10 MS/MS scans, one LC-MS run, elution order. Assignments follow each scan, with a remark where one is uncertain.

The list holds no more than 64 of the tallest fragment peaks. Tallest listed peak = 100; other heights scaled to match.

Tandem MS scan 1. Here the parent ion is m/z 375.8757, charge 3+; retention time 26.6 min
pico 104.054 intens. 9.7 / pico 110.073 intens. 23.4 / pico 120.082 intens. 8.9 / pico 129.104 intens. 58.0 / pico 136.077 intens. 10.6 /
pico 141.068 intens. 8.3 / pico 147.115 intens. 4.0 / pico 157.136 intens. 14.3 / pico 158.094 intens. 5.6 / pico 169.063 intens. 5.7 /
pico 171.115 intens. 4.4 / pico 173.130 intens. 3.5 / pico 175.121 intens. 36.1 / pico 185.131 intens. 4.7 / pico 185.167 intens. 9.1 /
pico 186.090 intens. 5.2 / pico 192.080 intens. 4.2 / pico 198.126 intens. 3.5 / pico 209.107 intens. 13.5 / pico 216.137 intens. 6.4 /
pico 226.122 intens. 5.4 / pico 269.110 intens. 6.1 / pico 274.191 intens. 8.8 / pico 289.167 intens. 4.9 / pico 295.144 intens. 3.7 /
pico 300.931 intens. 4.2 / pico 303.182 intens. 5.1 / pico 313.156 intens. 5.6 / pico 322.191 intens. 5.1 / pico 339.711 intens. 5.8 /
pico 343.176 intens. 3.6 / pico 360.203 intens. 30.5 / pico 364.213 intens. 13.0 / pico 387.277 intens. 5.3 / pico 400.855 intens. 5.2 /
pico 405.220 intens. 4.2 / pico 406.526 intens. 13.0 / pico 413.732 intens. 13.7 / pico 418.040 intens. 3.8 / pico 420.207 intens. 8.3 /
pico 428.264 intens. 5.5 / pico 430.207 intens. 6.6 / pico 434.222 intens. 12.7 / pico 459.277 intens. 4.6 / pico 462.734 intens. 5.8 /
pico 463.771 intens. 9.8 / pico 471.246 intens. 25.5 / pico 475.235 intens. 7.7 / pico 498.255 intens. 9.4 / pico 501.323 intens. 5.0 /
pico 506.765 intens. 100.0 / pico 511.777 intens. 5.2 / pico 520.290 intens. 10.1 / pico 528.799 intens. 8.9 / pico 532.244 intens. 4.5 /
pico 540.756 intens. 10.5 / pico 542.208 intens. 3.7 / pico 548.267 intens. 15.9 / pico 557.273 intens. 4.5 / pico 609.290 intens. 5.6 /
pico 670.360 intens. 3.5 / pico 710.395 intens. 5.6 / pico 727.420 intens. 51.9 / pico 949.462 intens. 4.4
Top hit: unidentified

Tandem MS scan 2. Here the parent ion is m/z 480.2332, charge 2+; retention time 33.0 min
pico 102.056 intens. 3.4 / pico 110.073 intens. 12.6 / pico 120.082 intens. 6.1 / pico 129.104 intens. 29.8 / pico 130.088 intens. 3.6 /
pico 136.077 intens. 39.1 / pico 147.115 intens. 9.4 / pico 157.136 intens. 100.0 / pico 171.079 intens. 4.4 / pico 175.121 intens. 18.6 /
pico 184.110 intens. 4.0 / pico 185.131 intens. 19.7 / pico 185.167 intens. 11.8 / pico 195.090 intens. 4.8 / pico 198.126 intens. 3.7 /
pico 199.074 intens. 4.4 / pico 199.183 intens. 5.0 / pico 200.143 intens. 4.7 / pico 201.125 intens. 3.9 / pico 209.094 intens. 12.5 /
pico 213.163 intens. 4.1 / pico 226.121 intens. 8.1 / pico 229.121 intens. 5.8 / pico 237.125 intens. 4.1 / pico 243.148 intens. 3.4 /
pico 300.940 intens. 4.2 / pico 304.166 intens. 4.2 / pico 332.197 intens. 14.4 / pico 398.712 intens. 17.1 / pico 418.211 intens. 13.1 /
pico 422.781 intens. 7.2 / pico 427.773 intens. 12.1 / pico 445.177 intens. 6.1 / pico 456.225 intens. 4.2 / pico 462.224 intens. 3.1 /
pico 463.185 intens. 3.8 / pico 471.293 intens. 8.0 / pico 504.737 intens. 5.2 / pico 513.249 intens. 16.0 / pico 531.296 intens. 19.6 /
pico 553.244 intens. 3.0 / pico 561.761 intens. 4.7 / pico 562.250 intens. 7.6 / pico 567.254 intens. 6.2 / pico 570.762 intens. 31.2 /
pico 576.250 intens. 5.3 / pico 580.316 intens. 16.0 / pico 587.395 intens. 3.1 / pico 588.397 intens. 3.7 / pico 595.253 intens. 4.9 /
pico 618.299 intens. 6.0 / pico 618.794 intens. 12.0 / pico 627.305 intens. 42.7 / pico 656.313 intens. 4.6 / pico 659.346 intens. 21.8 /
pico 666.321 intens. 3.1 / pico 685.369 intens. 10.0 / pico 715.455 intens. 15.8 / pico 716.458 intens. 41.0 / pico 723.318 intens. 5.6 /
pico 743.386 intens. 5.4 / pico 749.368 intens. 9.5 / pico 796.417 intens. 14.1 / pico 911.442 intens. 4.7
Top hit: ESYTFGQK (fair)
Ions assigned:
- 102.06: a1
- 120.08: immonium F
- 130.09: y1-17
- 136.08: immonium Y
- 147.12: y1
- 199.07: b2-18
- 332.20: y3
- 463.19: b4-18
- 580.32: y5
- 743.39: y6

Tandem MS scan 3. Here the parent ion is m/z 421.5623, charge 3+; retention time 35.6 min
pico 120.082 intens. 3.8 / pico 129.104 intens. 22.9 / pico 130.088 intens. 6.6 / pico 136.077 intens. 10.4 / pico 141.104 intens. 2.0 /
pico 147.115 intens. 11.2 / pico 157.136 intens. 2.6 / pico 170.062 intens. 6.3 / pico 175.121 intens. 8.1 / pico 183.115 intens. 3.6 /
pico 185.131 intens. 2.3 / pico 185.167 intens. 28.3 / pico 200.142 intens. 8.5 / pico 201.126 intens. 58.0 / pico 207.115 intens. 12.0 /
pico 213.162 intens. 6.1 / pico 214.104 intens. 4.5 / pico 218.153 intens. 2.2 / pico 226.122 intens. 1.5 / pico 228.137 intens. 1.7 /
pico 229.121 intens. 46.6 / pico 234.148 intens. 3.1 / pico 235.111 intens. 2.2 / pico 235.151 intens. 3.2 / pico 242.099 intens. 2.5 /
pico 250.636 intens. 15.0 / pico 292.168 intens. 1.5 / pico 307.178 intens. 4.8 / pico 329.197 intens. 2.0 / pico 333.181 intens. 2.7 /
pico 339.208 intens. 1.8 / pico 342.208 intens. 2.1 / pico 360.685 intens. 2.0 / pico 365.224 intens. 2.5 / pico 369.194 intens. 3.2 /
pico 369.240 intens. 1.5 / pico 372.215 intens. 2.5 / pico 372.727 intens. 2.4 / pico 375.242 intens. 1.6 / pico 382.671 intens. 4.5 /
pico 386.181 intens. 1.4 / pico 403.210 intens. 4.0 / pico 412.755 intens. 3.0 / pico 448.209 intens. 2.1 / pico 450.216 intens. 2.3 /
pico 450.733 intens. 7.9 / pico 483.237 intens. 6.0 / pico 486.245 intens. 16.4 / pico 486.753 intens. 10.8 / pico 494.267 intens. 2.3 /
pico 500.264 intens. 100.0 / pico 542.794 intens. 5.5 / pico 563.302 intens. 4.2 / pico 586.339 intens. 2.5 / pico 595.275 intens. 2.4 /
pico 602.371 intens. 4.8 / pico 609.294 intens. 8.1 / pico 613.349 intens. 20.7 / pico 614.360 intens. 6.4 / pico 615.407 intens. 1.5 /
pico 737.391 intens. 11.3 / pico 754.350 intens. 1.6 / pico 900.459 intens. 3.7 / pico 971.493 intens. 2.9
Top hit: unknown

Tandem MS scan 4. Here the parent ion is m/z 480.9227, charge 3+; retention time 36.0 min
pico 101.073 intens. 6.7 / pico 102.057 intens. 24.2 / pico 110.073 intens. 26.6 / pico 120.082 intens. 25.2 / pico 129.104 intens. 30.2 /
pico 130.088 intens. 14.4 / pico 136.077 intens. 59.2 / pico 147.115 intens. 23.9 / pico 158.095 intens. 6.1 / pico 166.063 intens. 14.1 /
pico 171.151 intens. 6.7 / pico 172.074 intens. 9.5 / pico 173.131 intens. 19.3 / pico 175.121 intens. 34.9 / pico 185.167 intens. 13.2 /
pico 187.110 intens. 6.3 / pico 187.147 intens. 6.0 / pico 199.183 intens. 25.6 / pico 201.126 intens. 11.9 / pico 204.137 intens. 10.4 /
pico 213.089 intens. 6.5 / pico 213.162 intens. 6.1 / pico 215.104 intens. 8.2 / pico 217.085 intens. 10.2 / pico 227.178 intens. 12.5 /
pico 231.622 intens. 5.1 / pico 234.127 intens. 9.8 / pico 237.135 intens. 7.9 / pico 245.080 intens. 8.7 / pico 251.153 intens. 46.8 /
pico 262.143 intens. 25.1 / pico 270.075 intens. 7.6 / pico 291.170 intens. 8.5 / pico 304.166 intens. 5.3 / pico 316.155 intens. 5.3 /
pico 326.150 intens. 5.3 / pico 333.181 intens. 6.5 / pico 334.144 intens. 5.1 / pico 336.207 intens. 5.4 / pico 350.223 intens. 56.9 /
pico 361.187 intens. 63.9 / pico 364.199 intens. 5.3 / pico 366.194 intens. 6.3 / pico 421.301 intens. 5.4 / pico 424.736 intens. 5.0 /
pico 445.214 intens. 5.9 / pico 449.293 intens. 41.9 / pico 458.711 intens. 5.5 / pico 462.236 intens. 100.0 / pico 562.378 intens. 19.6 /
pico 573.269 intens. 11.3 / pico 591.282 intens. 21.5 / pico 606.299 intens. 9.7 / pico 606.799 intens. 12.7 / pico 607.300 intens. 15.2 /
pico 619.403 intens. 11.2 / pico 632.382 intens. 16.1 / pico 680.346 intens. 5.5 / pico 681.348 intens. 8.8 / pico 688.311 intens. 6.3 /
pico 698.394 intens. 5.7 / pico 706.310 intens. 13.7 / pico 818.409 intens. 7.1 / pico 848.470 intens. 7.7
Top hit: no peptide assigned

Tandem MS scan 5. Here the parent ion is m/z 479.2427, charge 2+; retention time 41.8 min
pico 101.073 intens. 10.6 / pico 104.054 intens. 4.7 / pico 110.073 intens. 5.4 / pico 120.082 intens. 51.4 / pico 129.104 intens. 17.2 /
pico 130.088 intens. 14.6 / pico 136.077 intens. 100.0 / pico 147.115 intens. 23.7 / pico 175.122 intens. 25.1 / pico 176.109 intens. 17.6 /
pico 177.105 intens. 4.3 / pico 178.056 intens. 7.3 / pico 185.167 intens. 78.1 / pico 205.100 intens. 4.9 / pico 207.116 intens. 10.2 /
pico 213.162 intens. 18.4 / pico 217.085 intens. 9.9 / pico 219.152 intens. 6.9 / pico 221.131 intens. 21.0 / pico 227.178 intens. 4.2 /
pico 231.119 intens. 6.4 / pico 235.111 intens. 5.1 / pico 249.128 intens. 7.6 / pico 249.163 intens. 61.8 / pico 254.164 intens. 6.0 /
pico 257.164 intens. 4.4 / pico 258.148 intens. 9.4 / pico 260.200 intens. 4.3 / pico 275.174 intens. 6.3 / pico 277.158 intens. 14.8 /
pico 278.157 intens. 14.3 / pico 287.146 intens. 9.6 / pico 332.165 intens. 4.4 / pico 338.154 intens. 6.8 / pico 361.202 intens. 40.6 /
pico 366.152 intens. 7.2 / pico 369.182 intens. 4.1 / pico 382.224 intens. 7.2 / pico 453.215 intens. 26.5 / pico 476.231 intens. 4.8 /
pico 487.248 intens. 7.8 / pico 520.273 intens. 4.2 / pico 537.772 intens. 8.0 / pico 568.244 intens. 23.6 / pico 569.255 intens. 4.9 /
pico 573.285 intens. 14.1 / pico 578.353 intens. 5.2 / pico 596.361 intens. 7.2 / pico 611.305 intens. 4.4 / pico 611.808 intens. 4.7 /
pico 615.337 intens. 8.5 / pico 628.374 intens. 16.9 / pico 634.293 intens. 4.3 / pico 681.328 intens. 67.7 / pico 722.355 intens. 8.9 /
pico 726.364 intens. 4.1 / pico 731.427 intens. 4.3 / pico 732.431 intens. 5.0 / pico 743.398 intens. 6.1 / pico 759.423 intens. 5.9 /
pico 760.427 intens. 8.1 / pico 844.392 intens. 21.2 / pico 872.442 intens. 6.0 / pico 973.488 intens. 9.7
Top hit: LYLDYDR (good)
Ions assigned:
- 136.08: immonium Y
- 175.12: y1
- 249.16: a2
- 277.16: b2
- 332.17: y5-18(2+)
- 453.22: y3
- 568.24: y4
- 681.33: y5
- 844.39: y6
Probable second peptide in the scan: RPQLTYTPDWR, charge 3, m/z 478.26; its peaks: b2 254.16, y2 361.20, b3 382.22, y3 476.23, y4 573.29, b5 596.36, b6 759.42

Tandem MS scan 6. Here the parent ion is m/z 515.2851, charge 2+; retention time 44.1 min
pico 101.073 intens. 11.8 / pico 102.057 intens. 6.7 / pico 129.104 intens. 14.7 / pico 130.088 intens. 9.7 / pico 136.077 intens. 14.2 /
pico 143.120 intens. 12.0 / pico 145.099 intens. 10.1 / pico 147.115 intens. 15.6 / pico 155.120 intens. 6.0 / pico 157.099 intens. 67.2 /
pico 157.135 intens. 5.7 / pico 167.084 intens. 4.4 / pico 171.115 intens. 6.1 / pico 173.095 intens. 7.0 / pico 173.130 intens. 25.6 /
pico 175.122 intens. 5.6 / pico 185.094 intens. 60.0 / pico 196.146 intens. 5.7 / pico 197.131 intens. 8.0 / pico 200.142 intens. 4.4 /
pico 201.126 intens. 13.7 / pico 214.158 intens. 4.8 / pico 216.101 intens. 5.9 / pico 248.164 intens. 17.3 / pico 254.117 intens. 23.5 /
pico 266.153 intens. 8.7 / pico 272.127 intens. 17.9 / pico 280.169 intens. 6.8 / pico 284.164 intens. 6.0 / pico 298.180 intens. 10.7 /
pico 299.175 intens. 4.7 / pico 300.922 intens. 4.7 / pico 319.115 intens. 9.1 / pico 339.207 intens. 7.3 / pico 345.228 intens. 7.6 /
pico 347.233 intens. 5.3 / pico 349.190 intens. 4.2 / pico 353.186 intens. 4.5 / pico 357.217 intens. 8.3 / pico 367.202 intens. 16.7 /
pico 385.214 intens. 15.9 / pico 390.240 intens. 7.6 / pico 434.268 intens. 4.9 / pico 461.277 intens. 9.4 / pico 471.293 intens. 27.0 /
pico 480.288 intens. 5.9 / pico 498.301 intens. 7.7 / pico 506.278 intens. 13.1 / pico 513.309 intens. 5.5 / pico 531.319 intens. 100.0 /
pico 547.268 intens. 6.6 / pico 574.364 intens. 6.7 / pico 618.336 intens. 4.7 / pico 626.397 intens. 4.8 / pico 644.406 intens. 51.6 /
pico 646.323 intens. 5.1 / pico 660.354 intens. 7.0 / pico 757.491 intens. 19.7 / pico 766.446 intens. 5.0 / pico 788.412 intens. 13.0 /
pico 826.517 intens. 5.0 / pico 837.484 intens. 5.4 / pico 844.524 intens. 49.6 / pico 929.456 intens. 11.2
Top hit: QLQEWGLR (fair)
Ions assigned:
- 101.07: a1
- 102.06: immonium E
- 175.12: y1
- 214.16: a2
- 266.15: y4(2+)
- 345.23: y3
- 353.19: b3-17
- 506.28: prec-18(2+)
- 660.35: y5
- 788.41: y6
Probable second peptide in the scan: SPSILPSVTK, charge 2, m/z 514.81; its peaks: y1 147.12, b2 185.09, y2 248.16, b3 272.13, y3 347.23, b4 385.21, y4 434.27, b5 498.30, y5 531.32, y6 644.41, y7 757.49, y8 844.52

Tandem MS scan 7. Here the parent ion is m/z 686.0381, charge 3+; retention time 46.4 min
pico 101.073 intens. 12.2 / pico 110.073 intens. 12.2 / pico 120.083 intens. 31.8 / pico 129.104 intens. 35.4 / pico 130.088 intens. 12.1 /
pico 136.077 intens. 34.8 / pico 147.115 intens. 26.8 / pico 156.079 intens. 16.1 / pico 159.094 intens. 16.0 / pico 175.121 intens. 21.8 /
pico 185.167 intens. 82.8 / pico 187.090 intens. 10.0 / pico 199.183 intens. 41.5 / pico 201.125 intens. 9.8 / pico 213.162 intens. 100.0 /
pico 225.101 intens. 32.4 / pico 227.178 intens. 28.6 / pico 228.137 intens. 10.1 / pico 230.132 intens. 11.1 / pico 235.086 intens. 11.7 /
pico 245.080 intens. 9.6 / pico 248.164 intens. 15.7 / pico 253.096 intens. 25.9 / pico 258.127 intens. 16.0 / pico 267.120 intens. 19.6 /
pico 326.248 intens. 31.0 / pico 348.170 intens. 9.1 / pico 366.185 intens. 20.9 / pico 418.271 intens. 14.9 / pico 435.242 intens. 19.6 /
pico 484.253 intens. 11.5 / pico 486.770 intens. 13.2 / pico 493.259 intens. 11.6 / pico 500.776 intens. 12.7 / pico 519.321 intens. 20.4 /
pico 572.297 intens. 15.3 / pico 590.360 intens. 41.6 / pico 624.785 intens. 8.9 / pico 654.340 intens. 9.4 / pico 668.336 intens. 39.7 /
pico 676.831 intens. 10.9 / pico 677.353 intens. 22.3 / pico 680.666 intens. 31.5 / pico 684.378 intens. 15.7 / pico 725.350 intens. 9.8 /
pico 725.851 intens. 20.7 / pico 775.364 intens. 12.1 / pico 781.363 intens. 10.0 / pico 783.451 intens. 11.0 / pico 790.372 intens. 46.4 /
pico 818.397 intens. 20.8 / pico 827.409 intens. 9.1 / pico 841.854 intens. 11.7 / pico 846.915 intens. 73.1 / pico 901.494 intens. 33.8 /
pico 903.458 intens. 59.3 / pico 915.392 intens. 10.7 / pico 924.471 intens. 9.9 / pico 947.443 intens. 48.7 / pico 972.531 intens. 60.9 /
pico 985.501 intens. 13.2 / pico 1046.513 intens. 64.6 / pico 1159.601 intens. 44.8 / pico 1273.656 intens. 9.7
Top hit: unassigned

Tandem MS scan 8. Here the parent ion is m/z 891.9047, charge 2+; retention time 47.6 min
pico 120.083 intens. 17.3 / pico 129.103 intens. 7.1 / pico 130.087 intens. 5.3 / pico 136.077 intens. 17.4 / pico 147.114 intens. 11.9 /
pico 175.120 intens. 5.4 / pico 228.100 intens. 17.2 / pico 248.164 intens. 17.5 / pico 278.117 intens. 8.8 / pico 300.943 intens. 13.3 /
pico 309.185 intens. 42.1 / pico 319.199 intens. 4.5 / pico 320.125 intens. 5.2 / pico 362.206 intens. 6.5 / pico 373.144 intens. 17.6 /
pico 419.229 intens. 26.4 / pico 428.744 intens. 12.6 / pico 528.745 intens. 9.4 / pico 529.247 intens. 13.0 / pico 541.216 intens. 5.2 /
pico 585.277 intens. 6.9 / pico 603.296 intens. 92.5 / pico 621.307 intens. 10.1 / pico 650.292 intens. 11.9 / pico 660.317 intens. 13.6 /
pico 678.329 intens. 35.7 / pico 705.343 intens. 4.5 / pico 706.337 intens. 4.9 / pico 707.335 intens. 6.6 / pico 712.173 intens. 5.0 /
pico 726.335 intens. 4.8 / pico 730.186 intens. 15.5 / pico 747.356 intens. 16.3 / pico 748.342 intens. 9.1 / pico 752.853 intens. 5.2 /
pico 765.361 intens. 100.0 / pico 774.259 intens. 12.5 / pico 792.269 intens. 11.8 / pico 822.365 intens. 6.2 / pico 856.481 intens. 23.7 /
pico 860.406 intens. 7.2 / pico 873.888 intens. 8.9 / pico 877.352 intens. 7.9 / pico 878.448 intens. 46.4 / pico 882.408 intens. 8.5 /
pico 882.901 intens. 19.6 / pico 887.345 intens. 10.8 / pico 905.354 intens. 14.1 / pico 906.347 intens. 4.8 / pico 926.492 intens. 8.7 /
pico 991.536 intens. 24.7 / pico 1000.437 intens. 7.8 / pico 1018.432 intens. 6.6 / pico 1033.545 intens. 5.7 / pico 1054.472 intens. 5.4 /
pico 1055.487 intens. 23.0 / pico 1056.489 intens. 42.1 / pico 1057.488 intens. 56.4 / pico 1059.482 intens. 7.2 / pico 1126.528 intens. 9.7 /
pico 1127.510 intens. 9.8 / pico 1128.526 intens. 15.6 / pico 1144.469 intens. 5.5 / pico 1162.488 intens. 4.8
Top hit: unknown

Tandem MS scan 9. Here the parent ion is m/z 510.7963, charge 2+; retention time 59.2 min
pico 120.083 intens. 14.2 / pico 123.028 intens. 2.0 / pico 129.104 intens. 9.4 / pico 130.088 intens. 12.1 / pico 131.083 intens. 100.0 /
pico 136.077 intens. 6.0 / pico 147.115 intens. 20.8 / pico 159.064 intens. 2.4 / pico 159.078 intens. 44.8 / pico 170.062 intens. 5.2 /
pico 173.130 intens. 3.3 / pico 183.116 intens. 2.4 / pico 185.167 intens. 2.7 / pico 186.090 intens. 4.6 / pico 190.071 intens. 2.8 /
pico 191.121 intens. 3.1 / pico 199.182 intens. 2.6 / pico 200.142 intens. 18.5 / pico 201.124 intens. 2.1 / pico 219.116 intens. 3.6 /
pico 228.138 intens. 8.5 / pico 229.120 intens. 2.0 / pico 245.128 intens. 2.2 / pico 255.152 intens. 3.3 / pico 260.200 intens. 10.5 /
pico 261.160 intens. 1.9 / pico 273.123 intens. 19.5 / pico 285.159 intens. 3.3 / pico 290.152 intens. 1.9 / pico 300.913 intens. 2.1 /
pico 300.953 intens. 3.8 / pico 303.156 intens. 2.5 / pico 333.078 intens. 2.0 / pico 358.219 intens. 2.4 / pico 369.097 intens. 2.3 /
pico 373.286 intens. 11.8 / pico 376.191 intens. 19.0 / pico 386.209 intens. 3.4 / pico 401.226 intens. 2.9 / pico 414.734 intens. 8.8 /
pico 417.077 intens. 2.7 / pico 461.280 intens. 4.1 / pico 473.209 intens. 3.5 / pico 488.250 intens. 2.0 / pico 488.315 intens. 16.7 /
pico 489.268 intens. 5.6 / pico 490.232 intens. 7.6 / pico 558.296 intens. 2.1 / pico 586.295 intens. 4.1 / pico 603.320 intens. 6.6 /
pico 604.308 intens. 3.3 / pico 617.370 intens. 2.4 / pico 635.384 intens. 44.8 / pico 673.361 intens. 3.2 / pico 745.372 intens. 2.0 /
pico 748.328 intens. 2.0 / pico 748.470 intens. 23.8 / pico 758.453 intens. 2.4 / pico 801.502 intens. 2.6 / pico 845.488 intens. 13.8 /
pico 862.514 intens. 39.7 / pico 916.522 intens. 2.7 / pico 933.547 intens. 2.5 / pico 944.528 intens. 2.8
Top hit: no peptide assigned

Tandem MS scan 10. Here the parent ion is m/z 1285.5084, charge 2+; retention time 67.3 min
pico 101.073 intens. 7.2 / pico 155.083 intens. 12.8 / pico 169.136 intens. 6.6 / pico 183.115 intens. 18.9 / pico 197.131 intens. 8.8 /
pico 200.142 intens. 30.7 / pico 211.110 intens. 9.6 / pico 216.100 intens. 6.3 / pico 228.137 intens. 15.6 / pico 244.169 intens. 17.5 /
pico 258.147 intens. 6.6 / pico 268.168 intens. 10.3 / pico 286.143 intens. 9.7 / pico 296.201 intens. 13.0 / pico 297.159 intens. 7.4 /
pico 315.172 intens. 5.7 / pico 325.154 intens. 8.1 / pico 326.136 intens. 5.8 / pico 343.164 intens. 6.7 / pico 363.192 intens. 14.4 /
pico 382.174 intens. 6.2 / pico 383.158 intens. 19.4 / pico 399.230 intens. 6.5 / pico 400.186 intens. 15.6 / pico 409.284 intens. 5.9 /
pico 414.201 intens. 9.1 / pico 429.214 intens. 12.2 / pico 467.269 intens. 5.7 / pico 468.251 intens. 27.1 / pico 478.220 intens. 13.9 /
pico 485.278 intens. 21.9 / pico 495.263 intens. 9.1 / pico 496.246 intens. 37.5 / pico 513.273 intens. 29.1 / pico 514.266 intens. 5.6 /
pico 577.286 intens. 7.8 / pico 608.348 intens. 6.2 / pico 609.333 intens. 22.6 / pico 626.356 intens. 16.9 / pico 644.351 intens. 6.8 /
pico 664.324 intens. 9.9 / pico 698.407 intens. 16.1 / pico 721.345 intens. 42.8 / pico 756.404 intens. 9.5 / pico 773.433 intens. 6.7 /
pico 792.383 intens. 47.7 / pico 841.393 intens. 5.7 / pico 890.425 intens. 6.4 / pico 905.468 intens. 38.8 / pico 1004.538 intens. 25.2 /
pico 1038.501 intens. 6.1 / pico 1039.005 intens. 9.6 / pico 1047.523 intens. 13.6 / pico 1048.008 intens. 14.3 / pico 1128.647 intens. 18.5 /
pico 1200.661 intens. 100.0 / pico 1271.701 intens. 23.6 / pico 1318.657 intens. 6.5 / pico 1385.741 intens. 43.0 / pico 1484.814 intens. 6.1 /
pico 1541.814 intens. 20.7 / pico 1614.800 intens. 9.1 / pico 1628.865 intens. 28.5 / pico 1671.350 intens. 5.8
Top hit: not identified

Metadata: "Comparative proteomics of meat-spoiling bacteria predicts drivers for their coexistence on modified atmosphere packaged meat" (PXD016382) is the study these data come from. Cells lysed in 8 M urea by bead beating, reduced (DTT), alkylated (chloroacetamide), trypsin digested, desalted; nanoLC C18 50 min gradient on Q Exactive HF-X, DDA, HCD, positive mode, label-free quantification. Sample details: material: bacterial cells; medium: meat simulation medium; time: exponential growth phase. The digest was prepared with trypsin. Fragmentation was carried out by HCD, with Q Exactive HF-X as the instrument.